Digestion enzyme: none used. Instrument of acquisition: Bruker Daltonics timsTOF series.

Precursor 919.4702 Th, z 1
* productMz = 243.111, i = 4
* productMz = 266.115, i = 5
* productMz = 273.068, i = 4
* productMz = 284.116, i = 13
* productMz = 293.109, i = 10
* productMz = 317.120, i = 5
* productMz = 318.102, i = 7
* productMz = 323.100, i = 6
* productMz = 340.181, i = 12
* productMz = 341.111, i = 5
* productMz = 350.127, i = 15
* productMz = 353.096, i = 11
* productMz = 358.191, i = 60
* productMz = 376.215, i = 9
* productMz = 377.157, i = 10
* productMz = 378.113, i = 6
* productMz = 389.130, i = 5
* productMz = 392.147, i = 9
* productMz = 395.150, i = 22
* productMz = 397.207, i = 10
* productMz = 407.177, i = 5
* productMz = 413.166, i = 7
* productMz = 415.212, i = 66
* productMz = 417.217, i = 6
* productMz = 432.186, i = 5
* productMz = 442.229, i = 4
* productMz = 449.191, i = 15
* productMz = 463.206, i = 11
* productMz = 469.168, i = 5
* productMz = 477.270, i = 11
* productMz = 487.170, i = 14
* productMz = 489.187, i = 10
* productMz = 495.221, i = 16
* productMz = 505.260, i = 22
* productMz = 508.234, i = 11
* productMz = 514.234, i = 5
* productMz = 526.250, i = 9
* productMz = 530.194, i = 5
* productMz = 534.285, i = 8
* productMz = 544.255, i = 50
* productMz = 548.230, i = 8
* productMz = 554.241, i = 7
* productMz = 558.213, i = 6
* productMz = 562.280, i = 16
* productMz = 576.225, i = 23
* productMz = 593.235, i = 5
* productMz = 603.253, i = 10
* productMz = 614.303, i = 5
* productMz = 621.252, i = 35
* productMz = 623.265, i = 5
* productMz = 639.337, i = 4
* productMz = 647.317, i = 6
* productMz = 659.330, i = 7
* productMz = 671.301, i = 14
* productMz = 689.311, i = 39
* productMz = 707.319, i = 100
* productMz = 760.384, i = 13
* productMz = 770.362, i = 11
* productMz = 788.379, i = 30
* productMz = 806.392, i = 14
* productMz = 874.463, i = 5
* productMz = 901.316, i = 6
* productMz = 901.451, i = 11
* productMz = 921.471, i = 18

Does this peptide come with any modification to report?
The answer is no.

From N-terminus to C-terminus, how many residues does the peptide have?
Peptide length = 8 residues.

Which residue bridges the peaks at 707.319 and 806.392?
The two peaks differ by 99.073; this matches valine (V), residue mass 99.068.

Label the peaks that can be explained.
int EGP-H2O at 266.115, int EGP at 284.116, int YE at 293.109, y3-H2O at 340.181, int YEG at 350.127, y3 at 358.191, b3 at 376.215, y4-H2O at 397.207, int EGPE at 413.166, y4 at 415.212, int VYEG at 449.191, a4 at 477.270, b4 at 505.260, y5-H2O at 526.250, a5 at 534.285, y5 at 544.255, b5 at 562.280, b6 at 659.330, y6-H2O at 689.311, y6 at 707.319, a7 at 760.384, b7-H2O at 770.362, b7 at 788.379, y7 at 806.392, parent-H2O at 901.451

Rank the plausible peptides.
IVYEGPEL, probability 0.99

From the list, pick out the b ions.
b3, b4, b5, b6 and b7.